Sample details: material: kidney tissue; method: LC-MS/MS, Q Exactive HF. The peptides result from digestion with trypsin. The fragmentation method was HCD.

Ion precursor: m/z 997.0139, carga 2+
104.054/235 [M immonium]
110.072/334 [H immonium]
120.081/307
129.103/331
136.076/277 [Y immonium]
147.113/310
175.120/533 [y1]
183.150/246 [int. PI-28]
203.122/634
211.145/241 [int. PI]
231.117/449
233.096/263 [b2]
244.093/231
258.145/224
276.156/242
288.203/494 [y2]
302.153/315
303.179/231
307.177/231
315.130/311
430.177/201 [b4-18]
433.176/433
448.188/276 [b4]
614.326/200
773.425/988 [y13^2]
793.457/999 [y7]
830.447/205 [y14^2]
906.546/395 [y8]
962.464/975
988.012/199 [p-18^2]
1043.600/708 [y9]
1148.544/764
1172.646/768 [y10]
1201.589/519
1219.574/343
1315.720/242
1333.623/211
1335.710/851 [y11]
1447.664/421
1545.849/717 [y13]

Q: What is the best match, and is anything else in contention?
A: MTTNPIYEHIGYATLLR (0.99)

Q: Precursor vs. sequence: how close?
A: Calculated m/z: 997.0142; error: -0.3 ppm.

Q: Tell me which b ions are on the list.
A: b2 and b4.

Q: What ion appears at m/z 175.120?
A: You are looking at y1 at m/z 175.120, which corresponds to the last residue (R), charge 1+.